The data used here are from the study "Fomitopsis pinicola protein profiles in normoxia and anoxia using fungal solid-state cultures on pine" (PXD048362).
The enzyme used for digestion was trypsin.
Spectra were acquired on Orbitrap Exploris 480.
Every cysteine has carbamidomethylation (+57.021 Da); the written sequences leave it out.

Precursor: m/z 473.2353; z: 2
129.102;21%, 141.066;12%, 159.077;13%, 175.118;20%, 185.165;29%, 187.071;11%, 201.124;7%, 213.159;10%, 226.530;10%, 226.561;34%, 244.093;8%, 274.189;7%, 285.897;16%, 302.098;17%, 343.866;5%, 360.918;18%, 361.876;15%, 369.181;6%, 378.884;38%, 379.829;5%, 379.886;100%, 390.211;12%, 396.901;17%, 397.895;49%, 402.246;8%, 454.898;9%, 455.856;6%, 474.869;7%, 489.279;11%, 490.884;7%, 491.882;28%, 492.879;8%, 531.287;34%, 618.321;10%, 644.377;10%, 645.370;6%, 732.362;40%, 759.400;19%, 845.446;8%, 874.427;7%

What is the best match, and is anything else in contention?
ADDIEQVR, probability 99%

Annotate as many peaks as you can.
159.077 -> a_2; 175.118 -> y_1; 187.071 -> b_2; 274.189 -> y_2; 302.098 -> b_3; 402.246 -> y_3; 531.287 -> y_4; 644.377 -> y_5; 759.400 -> y_6; 874.427 -> y_7
Looks chimeric with: VLNEVSAGR (2+, m/z 472.76): 213.159 -> b_2; 390.211 -> y_4; 489.279 -> y_5; 618.321 -> y_6; 732.362 -> y_7; 845.446 -> y_8